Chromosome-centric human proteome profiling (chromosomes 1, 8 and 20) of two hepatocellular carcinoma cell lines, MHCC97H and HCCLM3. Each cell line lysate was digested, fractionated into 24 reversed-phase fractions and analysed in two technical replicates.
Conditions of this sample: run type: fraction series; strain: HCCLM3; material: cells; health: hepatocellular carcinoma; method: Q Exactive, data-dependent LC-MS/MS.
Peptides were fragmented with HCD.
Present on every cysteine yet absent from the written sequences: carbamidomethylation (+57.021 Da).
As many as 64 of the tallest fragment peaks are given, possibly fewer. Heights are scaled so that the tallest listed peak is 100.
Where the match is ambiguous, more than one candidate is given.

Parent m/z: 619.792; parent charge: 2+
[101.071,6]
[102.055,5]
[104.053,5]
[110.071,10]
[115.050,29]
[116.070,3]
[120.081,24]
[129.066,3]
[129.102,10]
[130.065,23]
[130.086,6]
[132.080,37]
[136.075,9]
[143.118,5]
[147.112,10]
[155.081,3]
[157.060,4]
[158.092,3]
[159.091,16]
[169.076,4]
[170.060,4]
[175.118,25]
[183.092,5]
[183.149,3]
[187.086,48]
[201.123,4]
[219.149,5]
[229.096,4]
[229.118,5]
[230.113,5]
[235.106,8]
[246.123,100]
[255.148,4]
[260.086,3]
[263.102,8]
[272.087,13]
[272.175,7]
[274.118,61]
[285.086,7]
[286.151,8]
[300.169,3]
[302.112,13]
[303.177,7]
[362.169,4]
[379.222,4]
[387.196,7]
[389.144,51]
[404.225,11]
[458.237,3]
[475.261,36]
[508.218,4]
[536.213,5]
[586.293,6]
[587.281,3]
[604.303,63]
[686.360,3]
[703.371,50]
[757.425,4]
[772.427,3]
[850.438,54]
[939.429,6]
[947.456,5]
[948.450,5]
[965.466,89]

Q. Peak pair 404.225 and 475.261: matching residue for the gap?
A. With a residue mass of 71.037, alanine (A) matches the gap of 71.036.

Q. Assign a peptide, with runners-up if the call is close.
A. SWDFVEATQR
Match confidence: high
Also possible: none

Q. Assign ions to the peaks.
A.
* 101.071 = immonium Q
* 102.055 = immonium E
* 120.081 = immonium F
* 158.092 = y1-NH3
* 159.091 = immonium W
* 175.118 = y1
* 201.123 = int. VE-CO
* 229.118 = int. VE
* 230.113 = int. TQ
* 235.106 = int. DF-CO
* 246.123 = a2
* 263.102 = int. DF
* 274.118 = b2
* 286.151 = y2-NH3
* 302.112 = int. WD
* 303.177 = y2
* 362.169 = int. DFV
* 387.196 = y3-NH3
* 389.144 = b3
* 404.225 = y3
* 458.237 = y4-NH3
* 475.261 = y4
* 508.218 = a4
* 536.213 = b4
* 586.293 = y5-H2O
* 587.281 = y5-NH3
* 604.303 = y5
* 703.371 = y6
* 850.438 = y7
* 947.456 = y8-H2O
* 965.466 = y8

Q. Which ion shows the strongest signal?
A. The peak at m/z 246.123 is a2: the first 2 residues (SW), charge 1+, minus CO.

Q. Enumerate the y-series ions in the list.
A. y1, y2, y3, y4, y5, y6, y7 and y8.